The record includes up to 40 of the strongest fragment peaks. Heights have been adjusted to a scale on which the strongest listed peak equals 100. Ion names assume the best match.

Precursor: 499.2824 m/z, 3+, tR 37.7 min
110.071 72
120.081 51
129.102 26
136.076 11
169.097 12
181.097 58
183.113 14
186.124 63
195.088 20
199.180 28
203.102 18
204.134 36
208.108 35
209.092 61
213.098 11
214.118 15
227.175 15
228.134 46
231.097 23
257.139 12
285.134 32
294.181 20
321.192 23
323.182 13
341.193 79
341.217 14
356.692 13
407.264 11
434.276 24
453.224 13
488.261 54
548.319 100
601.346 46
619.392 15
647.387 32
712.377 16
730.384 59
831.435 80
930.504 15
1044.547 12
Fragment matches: {"204.134": "y2", "341.193": "y3", "488.261": "y4", "601.346": "y5", "730.384": "y6", "831.435": "y7", "930.504": "y8", "1044.547": "y9", "129.102": "y1-H2O", "186.124": "y2-H2O", "323.182": "y3-H2O", "712.377": "y6-H2O", "356.692": "y6-H2O++", "208.108": "b2-H2O", "209.092": "b2-NH3", "321.192": "b3-H2O", "434.276": "b4-H2O", "548.319": "b5-H2O", "647.387": "b6-H2O", "195.088": "int(HG)", "199.180": "int(IL-CO)", "203.102": "int(TE-CO)", "214.118": "int(NV)", "227.175": "int(IL)", "228.134": "int(LN)", "231.097": "int(TE)", "257.139": "int(FH-CO)", "285.134": "int(FH)", "341.217": "int(ILN)", "110.071": "H immonium", "120.081": "F immonium"}
Peptide: QPILNVTEIFHGK (near certain, 99%)
Modified residues: none | Molecular formula: C69H110N18O19 | Theoretical neutral mass: 1494.8195 Da | Matched intensity: 87% | Bonds covered: 8 of 12 | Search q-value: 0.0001 | From protein: Acetolactate synthase small subunit (ilvN, C7GFH2) | Position in protein: 100-112 | Taxon: Roseburia intestinalis | Residues the ladder does not order: Q1-L4, G12-K13

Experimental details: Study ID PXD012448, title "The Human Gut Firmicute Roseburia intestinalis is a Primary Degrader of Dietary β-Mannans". Derived from Roseburia intestinalis L1-82. The enzyme used for digestion was trypsin. The measurements used Q Exactive as the mass spectrometer and HCD for fragmentation.